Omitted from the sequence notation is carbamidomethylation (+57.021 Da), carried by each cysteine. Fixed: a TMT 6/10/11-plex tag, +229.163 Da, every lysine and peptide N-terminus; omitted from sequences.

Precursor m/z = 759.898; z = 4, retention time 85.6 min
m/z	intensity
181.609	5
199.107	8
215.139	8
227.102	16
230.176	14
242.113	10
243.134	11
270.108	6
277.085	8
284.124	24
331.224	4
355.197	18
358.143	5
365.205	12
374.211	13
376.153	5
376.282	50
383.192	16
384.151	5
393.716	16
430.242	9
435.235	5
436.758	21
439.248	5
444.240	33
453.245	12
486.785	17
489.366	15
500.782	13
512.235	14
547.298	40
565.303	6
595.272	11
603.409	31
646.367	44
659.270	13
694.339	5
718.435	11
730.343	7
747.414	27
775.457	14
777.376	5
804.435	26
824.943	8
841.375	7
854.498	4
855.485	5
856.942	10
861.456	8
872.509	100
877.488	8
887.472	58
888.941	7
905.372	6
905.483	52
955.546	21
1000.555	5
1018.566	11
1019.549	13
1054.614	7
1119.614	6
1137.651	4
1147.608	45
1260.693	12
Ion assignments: internal PE-CO (199.107), internal TI (215.139), internal PE (227.102), internal IE (243.134), internal PGD (270.108), internal EM(ox) (277.085), internal PEG (284.124), b1 (331.224), internal VEM(ox)-H2O (358.143), internal VEM(ox) (376.153), y1 (376.282), internal PEGV (383.192), internal PGDN (384.151), y6 2+ (436.758), y2 (489.366), b3 (547.298), y3 (603.409), b4 (646.367), y4 (718.435), b5 (747.414), y5 (775.457), b6 (804.435), y6-H2O (854.498), y6-NH3 (855.485), y14-CH4SO 2+ (856.942), y6 (872.509), a7 (877.488), b7-H2O (887.472), y14 2+ (888.941), b7 (905.483), y7-CH4SO (955.546), b8-H2O (1000.555), b8 (1018.566), y7 (1019.549), y8-CH4SO (1054.614), a9 (1119.614), b9 (1147.608), b10 (1260.693)
ID: TTDVTGTIELPEGVEM(ox)VM(ox)PGDNIK (almost certain)
Mods: oxidation on M16 and oxidation on M18
Explained intensity: 73%
Protein's organism: Escherichia coli
Measured neutral mass: 3035.563 Da
Order not fixed by the main ion series: T2-D3, P11-V17

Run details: Species sampled: Escherichia coli. Recorded for this sample: strain: DH5-alpha; material: cell lysate digest; medium: LB broth. Protease used: trypsin. Spectra were acquired by HCD fragmentation; the instrument was Orbitrap Fusion.